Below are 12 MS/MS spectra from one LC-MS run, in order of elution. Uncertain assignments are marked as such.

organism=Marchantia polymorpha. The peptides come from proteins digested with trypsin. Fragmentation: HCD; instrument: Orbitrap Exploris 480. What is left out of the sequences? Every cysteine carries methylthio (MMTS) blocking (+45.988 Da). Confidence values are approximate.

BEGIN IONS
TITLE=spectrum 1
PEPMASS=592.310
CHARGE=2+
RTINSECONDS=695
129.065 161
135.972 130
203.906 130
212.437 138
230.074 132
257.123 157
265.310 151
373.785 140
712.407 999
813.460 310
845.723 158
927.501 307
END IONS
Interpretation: AGQNTPARPSGK
ID confidence: 90%
Could also be: n/a
Share of listed intensity explained: 66% | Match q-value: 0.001 | Measured neutral mass: 1182.605 Da | Residues the ladder does not order: A1-G2, P6-K12
Explained peaks: 712.407 (y(7)); 813.460 (y(8)); 927.501 (y(9)); 129.065 (b(2)); 257.123 (b(3))

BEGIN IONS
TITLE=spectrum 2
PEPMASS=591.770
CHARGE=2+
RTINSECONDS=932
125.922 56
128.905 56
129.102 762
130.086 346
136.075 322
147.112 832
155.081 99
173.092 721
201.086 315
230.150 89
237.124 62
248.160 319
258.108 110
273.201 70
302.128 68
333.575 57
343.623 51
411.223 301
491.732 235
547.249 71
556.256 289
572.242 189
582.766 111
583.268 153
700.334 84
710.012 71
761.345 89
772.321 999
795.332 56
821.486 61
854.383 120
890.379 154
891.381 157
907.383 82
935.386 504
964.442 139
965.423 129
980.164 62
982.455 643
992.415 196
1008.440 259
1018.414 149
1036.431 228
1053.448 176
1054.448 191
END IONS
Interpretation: AEGADRGDYTK
ID confidence: 99%
Could also be: n/a
Share of listed intensity explained: 79% | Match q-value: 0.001 | Measured neutral mass: 1181.525 Da | Residues the ladder does not order: A4-R6, G7-D8
Explained peaks: 772.321 (b(8)); 147.112 (y(1)); 129.102 (y(1)-H2O); 173.092 (a(2)); 982.455 (y(9)); 935.386 (b(9)); 130.086 (y(1)-NH3); 136.075 (imm(Y)); 248.160 (y(2)); 201.086 (b(2)); 411.223 (y(3)); 556.256 (y(10)²⁺); 1008.440 (a(10)); 491.732 (y(9)²⁺); 1036.431 (b(10)); 583.268 (y(5)); 1018.414 (b(10)-H2O); 964.442 (y(9)-H2O); 965.423 (y(9)-NH3); 582.766 (precursor-H2O²⁺); 258.108 (b(3)); 230.150 (y(2)-H2O); 907.383 (a(9)); 547.249 (y(10)-H2O²⁺)

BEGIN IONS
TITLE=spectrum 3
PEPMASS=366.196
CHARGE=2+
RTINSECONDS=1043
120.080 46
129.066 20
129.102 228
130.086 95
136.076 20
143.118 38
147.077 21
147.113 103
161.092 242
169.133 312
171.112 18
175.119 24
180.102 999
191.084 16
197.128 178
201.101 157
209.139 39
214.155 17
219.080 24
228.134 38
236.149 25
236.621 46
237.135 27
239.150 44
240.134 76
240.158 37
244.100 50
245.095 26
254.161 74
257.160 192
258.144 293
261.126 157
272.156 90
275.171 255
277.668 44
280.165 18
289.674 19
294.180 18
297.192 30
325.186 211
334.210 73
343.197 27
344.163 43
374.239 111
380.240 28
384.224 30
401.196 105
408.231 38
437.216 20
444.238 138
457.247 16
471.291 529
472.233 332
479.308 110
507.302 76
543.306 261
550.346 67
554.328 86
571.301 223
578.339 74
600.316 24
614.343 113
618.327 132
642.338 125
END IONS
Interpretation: RPM(ox)AVAA
ID confidence: 60%
Could also be: n/a
Measured neutral mass: 730.377 Da
Explained peaks: 472.233 (b(4)); 543.306 (a(5)); 161.092 (y(2)); 571.301 (b(5)); 444.238 (a(4)); 642.338 (b(6)); 614.343 (a(6)); 401.196 (b(3)); 507.302 (b(5)-CH4SO); 254.161 (b(2)); 578.339 (b(6)-CH4SO); 236.621 (b(4)²⁺); 237.135 (b(2)-NH3); 236.149 (b(2)-H2O)

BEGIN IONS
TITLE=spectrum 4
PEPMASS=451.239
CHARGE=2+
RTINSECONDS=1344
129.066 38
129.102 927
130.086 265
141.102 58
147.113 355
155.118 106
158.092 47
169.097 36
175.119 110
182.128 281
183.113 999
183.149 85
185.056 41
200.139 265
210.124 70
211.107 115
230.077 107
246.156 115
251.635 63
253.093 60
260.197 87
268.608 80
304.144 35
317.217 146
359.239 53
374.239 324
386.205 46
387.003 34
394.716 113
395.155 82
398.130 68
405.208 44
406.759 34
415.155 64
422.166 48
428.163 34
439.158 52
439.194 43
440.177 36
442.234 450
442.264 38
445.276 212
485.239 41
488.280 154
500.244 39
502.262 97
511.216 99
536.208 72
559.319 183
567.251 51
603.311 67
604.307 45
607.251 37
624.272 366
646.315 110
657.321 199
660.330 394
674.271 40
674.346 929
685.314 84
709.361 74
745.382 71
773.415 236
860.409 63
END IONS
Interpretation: QVDNAGGLK
ID confidence: 99%
Could also be: n/a
Share of listed intensity explained: 57% | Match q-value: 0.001 | Measured neutral mass: 900.463 Da | Residues the ladder does not order: none
Explained peaks: 674.346 (y(7)); 129.102 (y(1)-H2O); 442.234 (precursor-H2O²⁺); 624.272 (b(7)-H2O); 147.113 (y(1)); 374.239 (y(4)); 130.086 (y(1)-NH3); 200.139 (a(2)); 773.415 (y(8)); 445.276 (y(5)); 657.321 (y(7)-NH3); 559.319 (y(6)); 317.217 (y(3)); 211.107 (b(2)-NH3); 230.077 (internal DN); 511.216 (b(5)-NH3); 260.197 (y(2)); 210.124 (b(2)-H2O); 567.251 (b(6)-H2O); 439.194 (b(4)-H2O); 129.066 (internal AG); 440.177 (b(4)-NH3)

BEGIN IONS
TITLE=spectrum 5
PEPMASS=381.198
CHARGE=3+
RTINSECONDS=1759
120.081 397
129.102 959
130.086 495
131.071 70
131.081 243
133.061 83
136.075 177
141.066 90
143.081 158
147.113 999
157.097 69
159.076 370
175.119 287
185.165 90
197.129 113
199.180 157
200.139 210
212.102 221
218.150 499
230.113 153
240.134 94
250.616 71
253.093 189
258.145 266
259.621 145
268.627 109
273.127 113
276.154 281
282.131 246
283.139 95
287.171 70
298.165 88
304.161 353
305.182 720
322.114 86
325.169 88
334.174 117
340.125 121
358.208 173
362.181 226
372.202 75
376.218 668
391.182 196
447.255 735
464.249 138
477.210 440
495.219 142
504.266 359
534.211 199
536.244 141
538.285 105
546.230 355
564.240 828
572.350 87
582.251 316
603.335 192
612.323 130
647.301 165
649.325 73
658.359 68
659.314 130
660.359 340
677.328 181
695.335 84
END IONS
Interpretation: ELHDSLAASAK
ID confidence: 99%
Could also be: n/a
Share of listed intensity explained: 60% | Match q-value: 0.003 | Measured neutral mass: 1140.572 Da | Residues the ladder does not order: E1-D4
Explained peaks: 147.113 (y(1)); 129.102 (y(1)-H2O); 564.240 (b(5)-H2O); 447.255 (y(5)); 305.182 (y(3)); 376.218 (y(4)); 218.150 (y(2)); 130.086 (y(1)-NH3); 477.210 (b(4)-H2O); 159.076 (internal AS); 582.251 (b(5)); 131.081 (internal AS-CO); 362.181 (b(3)-H2O); 212.102 (internal AAS-H2O); 200.139 (y(2)-H2O); 253.093 (internal HD); 677.328 (b(6)-H2O); 358.208 (y(4)-H2O); 143.081 (internal AA); 230.113 (internal AAS); 495.219 (b(4)); 340.125 (internal HDS); 141.066 (internal AS-H2O); 322.114 (internal HDS-H2O); 695.335 (b(6)); 287.171 (y(3)-H2O)

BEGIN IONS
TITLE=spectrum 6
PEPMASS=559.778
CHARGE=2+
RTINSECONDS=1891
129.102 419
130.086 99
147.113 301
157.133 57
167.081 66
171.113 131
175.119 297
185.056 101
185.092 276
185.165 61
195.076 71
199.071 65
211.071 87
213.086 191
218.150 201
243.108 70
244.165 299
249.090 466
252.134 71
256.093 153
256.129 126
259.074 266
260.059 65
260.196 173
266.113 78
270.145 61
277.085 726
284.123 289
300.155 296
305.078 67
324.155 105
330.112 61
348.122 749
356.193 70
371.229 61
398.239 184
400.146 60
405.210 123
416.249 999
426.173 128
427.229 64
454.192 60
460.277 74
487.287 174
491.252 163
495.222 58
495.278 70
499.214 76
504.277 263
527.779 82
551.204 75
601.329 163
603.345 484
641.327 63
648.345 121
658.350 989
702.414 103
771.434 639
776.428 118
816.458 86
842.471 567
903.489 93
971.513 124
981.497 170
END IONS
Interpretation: no reliable match
Measured neutral mass: 1117.541 Da

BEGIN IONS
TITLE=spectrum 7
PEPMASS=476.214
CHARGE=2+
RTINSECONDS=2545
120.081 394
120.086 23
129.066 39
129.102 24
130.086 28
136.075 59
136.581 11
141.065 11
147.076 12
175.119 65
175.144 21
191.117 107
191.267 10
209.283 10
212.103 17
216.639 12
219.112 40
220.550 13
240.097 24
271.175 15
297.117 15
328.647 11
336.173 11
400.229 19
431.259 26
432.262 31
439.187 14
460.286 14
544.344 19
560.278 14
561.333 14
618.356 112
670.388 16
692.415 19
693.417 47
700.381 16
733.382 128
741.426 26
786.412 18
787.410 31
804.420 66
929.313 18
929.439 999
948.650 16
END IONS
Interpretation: unassigned
Measured neutral mass: 950.413 Da

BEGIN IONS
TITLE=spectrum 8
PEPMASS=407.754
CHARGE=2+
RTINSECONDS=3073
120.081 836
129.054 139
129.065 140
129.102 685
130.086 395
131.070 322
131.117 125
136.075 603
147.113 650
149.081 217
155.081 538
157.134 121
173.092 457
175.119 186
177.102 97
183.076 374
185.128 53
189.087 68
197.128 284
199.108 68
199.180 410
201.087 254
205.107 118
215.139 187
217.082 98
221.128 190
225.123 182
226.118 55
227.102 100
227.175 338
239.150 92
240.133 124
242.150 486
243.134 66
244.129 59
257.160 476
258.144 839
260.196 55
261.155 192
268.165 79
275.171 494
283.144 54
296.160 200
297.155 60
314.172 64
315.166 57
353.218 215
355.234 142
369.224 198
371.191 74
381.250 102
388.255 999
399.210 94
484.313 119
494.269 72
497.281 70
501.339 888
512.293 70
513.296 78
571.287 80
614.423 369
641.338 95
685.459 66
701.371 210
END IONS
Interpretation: EALLLQK
ID confidence: 95%
Could also be: n/a
Share of listed intensity explained: 48% | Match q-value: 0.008 | Measured neutral mass: 813.493 Da | Residues the ladder does not order: none
Explained peaks: 388.255 (y(3)); 501.339 (y(4)); 258.144 (y(2)-NH3); 129.102 (y(1)-H2O); 147.113 (y(1)); 275.171 (y(2)); 257.160 (y(2)-H2O); 173.092 (a(2)); 130.086 (y(1)-NH3); 183.076 (b(2)-H2O); 614.423 (y(5)); 201.087 (b(2)); 296.160 (b(3)-H2O); 355.234 (internal LLQ); 484.313 (y(4)-NH3); 685.459 (y(6)); 314.172 (b(3))

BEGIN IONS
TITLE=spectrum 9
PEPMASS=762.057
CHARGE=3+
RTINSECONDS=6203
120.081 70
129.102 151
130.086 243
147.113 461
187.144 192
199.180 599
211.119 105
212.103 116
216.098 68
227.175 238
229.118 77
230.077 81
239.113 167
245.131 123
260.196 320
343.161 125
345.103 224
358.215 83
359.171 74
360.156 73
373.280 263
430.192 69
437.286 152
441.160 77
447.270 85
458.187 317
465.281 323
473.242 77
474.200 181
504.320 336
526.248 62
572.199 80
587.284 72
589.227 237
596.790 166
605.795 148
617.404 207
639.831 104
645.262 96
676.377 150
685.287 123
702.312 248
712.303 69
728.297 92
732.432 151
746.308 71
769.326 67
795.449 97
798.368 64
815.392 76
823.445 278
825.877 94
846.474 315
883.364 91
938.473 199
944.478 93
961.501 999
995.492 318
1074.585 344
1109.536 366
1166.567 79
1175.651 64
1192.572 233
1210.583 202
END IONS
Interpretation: unidentified
Measured neutral mass: 2283.149 Da

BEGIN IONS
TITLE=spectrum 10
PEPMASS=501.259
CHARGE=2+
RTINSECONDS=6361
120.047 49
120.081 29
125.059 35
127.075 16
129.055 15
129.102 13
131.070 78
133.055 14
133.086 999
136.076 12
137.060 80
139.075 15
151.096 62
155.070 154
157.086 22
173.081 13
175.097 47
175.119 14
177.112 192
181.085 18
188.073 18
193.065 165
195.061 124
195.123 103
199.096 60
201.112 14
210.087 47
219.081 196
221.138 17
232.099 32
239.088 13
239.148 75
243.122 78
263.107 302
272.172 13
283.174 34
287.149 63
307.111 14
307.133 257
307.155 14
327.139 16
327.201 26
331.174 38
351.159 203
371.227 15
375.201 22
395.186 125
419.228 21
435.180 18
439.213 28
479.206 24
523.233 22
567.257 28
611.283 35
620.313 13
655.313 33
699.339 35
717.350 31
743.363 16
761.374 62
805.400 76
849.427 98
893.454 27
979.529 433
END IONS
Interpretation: no peptide assigned
Measured neutral mass: 1000.503 Da

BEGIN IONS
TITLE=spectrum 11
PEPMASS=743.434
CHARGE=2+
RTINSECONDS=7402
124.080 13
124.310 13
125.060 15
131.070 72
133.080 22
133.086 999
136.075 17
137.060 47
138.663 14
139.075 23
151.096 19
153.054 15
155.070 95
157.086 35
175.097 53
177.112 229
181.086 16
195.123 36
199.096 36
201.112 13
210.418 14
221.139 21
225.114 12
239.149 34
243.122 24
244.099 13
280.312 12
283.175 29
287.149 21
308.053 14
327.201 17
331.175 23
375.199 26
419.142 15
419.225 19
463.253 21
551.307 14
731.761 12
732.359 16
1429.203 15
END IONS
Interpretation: not identified
Measured neutral mass: 1484.853 Da

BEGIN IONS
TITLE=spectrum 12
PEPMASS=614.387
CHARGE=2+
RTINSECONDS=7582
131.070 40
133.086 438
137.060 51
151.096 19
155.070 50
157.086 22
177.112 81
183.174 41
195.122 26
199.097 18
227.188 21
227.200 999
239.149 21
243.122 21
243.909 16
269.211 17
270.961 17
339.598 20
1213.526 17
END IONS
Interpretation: no confident match
Measured neutral mass: 1226.759 Da